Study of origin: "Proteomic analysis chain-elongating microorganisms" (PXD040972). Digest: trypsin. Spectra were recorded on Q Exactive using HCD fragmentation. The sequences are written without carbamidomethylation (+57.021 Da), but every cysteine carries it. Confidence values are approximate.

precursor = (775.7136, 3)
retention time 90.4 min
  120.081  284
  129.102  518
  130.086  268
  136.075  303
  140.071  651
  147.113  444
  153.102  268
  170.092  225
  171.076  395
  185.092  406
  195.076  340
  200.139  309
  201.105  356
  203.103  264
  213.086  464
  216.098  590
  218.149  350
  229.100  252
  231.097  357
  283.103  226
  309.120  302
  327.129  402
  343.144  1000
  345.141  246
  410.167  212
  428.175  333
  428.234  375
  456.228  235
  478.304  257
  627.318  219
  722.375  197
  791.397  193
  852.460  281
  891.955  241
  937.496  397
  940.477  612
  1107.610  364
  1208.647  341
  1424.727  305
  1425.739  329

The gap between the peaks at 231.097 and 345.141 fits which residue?
Gap: 114.044 | Match: asparagine (N) | Residue mass: 114.043

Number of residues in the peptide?
Peptide length = 21 residues.

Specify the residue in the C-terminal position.
K (lysine).

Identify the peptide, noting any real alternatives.
ETNTPMNISETGISKEDFLAK
Confidence in the match: 99%

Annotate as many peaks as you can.
  120.081 imm F
  129.102 y_1-H2O
  130.086 y_1-NH3
  147.113 y_1
  200.139 y_2-H2O
  201.105 int(PM-CO)
  203.103 a_2
  213.086 b_2-H2O
  216.098 int(TN)
  218.149 y_2
  229.100 int(PM)
  231.097 b_2
  327.129 b_3-H2O
  343.144 int(PMN)
  345.141 b_3
  428.175 b_4-H2O
  456.228 int(PMNI)
  478.304 y_4
  722.375 y_6
  891.955 y_16++
  937.496 y_8
  940.477 y_17++
  1107.610 y_10
  1208.647 y_11
  1424.727 y_13
  1425.739 y_13 isotope